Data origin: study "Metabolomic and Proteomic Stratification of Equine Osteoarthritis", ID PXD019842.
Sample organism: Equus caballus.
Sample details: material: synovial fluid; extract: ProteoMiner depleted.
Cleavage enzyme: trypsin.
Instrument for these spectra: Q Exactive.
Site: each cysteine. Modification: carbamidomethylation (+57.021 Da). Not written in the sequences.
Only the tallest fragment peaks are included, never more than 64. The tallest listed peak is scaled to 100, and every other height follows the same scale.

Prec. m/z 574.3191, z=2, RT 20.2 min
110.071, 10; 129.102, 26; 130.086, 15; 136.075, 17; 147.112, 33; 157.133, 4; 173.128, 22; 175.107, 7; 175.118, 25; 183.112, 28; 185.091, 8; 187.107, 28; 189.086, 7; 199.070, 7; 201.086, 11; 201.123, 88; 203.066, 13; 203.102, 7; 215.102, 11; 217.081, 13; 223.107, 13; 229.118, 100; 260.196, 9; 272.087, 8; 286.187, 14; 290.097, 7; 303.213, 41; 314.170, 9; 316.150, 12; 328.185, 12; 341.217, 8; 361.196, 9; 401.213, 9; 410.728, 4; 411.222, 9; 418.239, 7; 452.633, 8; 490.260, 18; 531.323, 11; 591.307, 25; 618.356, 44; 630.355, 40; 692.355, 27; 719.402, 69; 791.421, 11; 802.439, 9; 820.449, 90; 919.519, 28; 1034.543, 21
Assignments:
b2 229.118
y7 820.449
a2 201.123
y6 719.402
y5 618.356
y2 303.213
y1 147.112
y8 919.519
DV-CO internal 187.107
y1-H2O 129.102
y9 1034.543
y1-NH3 130.086
y2-NH3 286.187
b3 328.185
DVT internal 316.150
DV internal 215.102
y4 531.323
y7-H2O 802.439
b4-H2O 411.222
y3-NH3 401.213
TT-H2O internal 185.091
TT internal 203.102
TS internal 189.086
y3 418.239
TT-CO internal 175.107
y7++ 410.728
Top hit: LDVTTSIDRK, probability 99%
Modifications: none
Chemical formula: C48H86N14O18
Share of listed intensity explained: 67%
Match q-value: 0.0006
Protein: Apolipoprotein B (APOB, A0A3Q2HRX3)
Measured neutral mass: 1146.624 Da
Order taken from the database: none